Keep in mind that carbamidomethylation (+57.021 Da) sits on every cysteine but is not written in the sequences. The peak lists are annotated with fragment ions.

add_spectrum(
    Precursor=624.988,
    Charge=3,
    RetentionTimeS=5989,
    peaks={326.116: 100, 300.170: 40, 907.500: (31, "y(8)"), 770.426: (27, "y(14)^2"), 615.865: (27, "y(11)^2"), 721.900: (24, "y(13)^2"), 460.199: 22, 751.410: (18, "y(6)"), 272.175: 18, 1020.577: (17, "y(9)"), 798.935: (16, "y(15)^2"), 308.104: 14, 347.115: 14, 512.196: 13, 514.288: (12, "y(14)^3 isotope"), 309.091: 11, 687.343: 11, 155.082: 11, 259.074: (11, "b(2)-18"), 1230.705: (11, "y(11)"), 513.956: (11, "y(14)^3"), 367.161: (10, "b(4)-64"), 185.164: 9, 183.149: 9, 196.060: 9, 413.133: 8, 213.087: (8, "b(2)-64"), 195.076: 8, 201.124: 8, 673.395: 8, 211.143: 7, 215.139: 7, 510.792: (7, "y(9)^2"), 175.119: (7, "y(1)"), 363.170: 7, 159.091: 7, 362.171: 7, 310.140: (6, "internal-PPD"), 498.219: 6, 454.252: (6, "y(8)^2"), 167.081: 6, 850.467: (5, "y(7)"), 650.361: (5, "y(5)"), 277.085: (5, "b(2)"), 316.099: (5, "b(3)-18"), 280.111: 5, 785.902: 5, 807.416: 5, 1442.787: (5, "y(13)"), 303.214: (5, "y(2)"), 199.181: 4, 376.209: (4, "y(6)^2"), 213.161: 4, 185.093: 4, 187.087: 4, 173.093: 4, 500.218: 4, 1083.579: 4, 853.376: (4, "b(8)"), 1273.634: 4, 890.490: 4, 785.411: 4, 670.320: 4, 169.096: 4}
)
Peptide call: EM(+15.99)GPPDPILGVTEAFKR
Confidence: very high, 99%
Other candidates: none in contention
Mods: oxidation on M2
Molecular formula: C83H133N21O26S
Cleavage: one end was not made by the enzyme
Order taken from the database: E1-M2, P5-D6, P7-I8, E13-F15

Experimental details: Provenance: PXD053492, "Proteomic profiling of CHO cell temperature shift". The sample was taken from Cricetulus griseus. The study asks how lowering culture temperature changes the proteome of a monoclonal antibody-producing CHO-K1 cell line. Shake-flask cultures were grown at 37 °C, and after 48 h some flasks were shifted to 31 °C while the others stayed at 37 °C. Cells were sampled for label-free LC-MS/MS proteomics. Sample details: strain: CHO-K1 (monoclonal antibody producing); material: cells; medium: SFM-II; treatment: temperature shift to 31 °C. Digestion was done with trypsin. For these measurements the instrument was Orbitrap Eclipse and fragmentation was done by HCD.